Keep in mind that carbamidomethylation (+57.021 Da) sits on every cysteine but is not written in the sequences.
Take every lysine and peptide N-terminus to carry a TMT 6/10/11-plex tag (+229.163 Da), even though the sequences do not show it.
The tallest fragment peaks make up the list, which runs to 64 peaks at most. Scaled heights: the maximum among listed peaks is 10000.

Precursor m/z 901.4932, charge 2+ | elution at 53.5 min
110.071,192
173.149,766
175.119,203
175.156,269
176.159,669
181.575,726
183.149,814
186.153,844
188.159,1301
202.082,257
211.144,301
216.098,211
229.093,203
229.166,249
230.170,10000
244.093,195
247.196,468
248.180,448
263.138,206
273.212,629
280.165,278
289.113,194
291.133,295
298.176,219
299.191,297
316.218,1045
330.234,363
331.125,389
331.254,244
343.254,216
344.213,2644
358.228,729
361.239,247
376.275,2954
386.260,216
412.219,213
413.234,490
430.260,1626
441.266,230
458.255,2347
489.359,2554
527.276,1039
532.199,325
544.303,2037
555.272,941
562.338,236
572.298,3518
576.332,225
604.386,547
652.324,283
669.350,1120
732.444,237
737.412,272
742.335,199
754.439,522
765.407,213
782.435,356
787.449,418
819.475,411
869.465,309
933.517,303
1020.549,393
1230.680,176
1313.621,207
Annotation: 183.149 [PI-CO internal]; 202.082 [SN internal]; 211.144 [PI internal]; 216.098 [SQ internal]; 229.093 [NN internal]; 230.170 [tag ion]; 244.093 [QD internal]; 280.165 [PIS-H2O internal]; 289.113 [SNS internal]; 298.176 [PIS internal]; 316.218 [a1]; 331.125 [SQD internal]; 344.213 [b1]; 376.275 [y1]; 412.219 [NPIS internal]; 430.260 [a2]; 458.255 [b2]; 489.359 [y2]; 544.303 [a3]; 555.272 [b3-NH3]; 572.298 [b3]; 604.386 [y3]; 652.324 [b4-NH3]; 669.350 [b4]; 732.444 [y4]; 754.439 [a5]; 765.407 [b5-NH3]; 782.435 [b5]; 819.475 [y5]; 869.465 [b6]; 933.517 [y6]; 1020.549 [y7]; 1230.680 [y9]; 1313.621 [b10]
Peptide call: NNNPISNSQDIK
How sure: 99%
Calculated mass: 1800.9736 Da
Error: -1.0 ppm
Cleavages seen: 11 of 11
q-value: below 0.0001
Species: Mus musculus
Order not shown by the fragments: none

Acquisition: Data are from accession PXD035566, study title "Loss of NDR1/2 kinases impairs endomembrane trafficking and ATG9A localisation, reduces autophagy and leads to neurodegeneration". This one is from Mus musculus. Experimental condition: strain: C57BL/6J background; material: hippocampus; time: postnatal day 20; extract: total proteome (phospho-enrichment flow-through), high-pH reversed-phase fraction; tmt mix: 5 control and 5 Ndr1/2 double knockout hippocampi; fraction: high-pH fraction 4. Digestion of the proteins employed trypsin. Instrument: Orbitrap Eclipse; fragmentation: HCD.